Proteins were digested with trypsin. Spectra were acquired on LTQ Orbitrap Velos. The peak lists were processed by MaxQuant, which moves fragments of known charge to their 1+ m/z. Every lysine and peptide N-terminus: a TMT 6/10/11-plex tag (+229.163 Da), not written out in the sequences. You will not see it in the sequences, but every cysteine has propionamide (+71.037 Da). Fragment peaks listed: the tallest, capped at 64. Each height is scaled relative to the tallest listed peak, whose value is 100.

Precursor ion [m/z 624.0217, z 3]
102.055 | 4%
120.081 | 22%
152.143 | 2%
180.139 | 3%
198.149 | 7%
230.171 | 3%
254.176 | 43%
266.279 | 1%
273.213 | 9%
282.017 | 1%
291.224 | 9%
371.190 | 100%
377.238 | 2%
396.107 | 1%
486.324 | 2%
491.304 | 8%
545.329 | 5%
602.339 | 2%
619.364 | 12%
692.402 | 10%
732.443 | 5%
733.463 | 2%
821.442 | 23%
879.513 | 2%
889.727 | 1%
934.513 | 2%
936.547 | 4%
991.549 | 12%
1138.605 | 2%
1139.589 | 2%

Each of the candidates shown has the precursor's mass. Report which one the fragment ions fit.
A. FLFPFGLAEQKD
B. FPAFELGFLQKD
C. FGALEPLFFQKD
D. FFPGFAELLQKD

Answer: B
How many b and y ions does each candidate match? 3 for A, 12 for B, 3 for C and 5 for D.

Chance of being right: 99%
Peaks accounted for: y2 = 491.30, y3 = 619.36, y4 = 732.44, y5 = 879.51, y6 = 936.55, b1 = 377.24, b3 = 545.33, b4 = 692.40, b5 = 821.44, b6 = 934.51, b7 = 991.55, b8 = 1138.61, y3-NH3 = 602.34, immonium E = 102.06, immonium F = 120.08, intact tag = 230.17